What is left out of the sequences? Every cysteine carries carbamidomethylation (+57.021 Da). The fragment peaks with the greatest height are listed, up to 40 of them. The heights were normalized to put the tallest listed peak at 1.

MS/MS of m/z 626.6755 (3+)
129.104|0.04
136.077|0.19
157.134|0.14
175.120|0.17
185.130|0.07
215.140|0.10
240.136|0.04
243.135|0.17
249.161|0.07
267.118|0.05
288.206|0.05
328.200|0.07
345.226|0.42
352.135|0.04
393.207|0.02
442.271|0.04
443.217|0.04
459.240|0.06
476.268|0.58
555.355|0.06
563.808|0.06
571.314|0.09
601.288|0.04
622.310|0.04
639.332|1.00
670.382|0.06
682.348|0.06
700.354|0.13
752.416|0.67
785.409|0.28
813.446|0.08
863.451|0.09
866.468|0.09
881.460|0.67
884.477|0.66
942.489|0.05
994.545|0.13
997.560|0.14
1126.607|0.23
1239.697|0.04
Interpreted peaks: 175.120 (y1) | 288.206 (y2) | 345.226 (y3) | 476.268 (y4) | 639.332 (y5) | 752.416 (y6) | 881.460 (y7) | 994.545 (y8) | 185.130 (b2) | 442.271 (b4) | 555.355 (b5) | 670.382 (b6) | 785.409 (b7) | 393.207 (b7²⁺) | 884.477 (b8) | 997.560 (b9) | 1126.607 (b10) | 563.808 (b10²⁺) | 1239.697 (b11) | 328.200 (y3-NH3) | 459.240 (y4-NH3) | 622.310 (y5-NH3) | 863.451 (y7-H2O) | 866.468 (b8-H2O) | 157.134 (a2) | 215.140 (internal-IE-CO) | 243.135 (internal-IE) | 352.135 (internal-YMG) | 443.217 (internal-IDDV) | 136.077 (Y immonium)
Candidates: {"AIEKIDDVLELYMGIR": "99%"}
Formula: C84H140N20O26S
Cleavages seen: 13 of 15
Residues the ladder does not order: A1-I2, E3-K4

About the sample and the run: The sample was sourced from Homo sapiens. The proteins underwent trypsin digestion. Ions fragmented via HCD.